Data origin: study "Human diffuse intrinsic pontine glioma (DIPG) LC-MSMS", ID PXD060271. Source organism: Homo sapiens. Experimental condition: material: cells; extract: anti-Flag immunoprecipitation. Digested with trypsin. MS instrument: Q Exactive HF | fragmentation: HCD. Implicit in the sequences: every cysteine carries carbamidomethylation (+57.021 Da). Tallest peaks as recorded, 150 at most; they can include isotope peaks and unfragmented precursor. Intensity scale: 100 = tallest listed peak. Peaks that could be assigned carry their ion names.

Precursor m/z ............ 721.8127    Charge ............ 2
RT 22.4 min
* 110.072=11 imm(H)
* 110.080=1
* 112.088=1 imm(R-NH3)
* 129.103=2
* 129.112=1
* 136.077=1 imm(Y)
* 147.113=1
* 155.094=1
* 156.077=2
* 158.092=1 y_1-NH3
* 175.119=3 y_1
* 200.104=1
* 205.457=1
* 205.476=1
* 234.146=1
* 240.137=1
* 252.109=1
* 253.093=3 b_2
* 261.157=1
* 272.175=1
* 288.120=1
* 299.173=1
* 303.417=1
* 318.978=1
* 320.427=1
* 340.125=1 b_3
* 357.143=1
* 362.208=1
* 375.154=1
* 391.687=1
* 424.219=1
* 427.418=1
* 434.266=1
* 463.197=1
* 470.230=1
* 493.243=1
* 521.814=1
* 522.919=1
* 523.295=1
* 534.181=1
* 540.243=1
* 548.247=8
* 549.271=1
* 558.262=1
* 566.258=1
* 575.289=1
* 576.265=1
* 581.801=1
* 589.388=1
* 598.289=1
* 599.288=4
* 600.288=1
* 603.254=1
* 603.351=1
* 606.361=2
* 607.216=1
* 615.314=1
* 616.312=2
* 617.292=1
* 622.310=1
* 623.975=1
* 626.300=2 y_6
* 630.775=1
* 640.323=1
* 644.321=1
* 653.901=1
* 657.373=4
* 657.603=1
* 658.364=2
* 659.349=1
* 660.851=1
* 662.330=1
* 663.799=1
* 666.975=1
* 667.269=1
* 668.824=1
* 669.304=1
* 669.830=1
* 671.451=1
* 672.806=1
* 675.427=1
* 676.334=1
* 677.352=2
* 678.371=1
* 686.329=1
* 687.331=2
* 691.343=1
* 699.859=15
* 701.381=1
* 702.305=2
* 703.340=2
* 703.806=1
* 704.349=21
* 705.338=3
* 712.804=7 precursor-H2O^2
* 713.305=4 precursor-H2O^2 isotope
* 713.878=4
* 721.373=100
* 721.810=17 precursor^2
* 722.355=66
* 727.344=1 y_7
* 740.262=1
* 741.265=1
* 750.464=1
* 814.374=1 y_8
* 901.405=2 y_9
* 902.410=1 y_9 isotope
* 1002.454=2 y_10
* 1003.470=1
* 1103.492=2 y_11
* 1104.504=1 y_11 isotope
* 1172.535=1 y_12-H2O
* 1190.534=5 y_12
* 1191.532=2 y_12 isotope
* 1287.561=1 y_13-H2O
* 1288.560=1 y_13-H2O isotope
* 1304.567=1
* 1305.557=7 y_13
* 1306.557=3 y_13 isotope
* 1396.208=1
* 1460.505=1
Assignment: HN[Deamidated]STTSSTSSGGYR [very strong, 99%]
Mods: deamidation on N2 | Formula: C56H87N19O26 | Backbone bonds with an ion: 9 of 13 | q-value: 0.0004 | Taxon: Homo sapiens | Order not shown by the fragments: S9-Y13